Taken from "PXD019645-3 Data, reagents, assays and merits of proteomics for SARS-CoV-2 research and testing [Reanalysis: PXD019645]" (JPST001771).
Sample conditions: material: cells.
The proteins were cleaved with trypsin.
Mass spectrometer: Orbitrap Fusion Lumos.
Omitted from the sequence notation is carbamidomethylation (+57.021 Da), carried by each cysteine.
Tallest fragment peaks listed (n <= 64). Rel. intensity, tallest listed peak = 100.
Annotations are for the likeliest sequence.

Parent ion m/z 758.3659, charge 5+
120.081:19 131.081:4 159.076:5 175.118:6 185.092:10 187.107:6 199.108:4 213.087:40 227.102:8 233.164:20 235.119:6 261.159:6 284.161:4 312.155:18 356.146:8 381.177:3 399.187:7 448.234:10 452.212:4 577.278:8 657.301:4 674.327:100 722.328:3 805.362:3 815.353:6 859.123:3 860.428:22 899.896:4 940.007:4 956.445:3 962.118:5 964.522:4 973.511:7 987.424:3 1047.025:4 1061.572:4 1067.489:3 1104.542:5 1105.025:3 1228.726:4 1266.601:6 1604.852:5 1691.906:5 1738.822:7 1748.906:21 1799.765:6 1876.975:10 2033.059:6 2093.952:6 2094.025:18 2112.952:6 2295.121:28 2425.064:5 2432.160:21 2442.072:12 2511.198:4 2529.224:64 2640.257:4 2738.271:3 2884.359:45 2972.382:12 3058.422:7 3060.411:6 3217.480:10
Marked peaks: [(120.081, "imm(F)"), (131.081, "SA-CO internal"), (159.076, "SA internal"), (175.118, "y1"), (185.092, "SP internal"), (187.107, "VS internal"), (199.108, "PE-CO internal"), (213.087, "PD internal"), (227.102, "PE internal"), (233.164, "a2"), (235.119, "PH internal"), (261.159, "b2"), (284.161, "SVP internal"), (312.155, "PDV internal"), (356.146, "PEE internal"), (399.187, "PDVS internal"), (448.234, "y3"), (577.278, "y4"), (657.301, "y5-NH3"), (674.327, "y5"), (860.428, "y7"), (962.118, "y27(3+)"), (973.511, "y8"), (1047.025, "y20(2+)"), (1104.542, "y21(2+)"), (1604.852, "y14"), (1691.906, "y15"), (1748.906, "y16"), (1876.975, "y18"), (2295.121, "y22"), (2432.160, "y23"), (2511.198, "y24-H2O"), (2529.224, "y24"), (2640.257, "y25-H2O"), (2884.359, "y27"), (3058.422, "y29")]
What it could be:
- FLPDVSASSPEEPHSDSEGAGSGARPHLLSVPELCR, 0.99
Mods: only the fixed ones
Elemental formula: C161H251N47O57S
Monoisotopic mass: 3786.7908 Da
Bond coverage: 18 of 35
Precursor neutral mass: 3786.793 Da